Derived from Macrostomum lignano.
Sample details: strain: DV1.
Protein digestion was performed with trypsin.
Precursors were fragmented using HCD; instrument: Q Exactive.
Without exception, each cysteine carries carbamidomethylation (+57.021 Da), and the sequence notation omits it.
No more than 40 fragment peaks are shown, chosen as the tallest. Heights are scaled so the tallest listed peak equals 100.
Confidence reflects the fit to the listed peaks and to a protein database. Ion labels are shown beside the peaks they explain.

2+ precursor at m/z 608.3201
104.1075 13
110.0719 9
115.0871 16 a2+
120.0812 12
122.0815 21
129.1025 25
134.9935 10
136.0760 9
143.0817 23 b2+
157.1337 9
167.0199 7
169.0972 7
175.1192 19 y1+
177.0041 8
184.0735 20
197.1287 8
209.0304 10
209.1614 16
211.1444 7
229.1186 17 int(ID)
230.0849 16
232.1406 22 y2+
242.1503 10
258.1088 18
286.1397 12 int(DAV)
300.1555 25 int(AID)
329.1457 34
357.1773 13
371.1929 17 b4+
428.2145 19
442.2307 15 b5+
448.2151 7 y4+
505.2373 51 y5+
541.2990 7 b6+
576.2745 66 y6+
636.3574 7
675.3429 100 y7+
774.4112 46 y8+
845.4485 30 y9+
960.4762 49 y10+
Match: AAIDAVVAGSEGR
P(correct): 99%
Molecular formula: C50H86N16O19 | Calculated mass: 1214.6255 Da | Backbone bonds with an ion: 10 of 12 | Measured neutral mass: 1214.626 Da | Order not shown by the fragments: S10-E11